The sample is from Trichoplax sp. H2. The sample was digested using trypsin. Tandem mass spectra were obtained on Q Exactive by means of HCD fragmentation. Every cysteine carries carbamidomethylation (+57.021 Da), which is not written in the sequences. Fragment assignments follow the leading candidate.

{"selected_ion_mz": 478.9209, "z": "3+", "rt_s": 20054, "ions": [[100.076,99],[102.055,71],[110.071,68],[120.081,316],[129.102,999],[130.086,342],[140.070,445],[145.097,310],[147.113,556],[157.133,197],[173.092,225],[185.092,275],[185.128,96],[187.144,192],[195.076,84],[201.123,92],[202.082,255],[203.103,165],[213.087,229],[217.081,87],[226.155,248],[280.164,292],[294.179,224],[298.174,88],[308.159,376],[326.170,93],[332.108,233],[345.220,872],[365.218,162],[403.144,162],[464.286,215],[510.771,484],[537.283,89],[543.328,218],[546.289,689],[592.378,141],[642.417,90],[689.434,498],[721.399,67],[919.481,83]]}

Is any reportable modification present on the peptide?
No, none to report.

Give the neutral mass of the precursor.
1433.741 Da, calculated as (m/z − 1.00728) × 3.

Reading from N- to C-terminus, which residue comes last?
Lysine (K).

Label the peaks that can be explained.
147.113 is y1 +K | 294.179 is y2 +F | 365.218 is y3 +A | 464.286 is y4 +V | 592.378 is y5 +K | 689.434 is y6 +P | 345.220 is y6^2+ | 919.481 is y8 +DD | 510.771 is y9^2+ +T | 546.289 is y10^2+ +A | 129.102 is y1-H2O | 130.086 is y1-NH3 | 537.283 is y10-H2O^2+ | 213.087 is b2-H2O | 326.170 is b3-H2O | 102.055 is a1 | 203.103 is a2 | 145.097 is AT-CO internal | 157.133 is IA-CO internal | 173.092 is AT internal | 185.128 is IA internal | 217.081 is TD internal | 226.155 is PK internal | 332.108 is TDD internal | 403.144 is ATDD internal | 543.328 is PKVAF internal | 120.081 is immonium F

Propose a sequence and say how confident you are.
ETIATDDPKVAFK [high, 99%]

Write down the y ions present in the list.
y1, y2, y3, y4, y5, y6, y8, y9 and y10.

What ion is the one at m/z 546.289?
For m/z 546.289, the assignment is y10^2+: the last 10 residues (ATDDPKVAFK), charge 2+.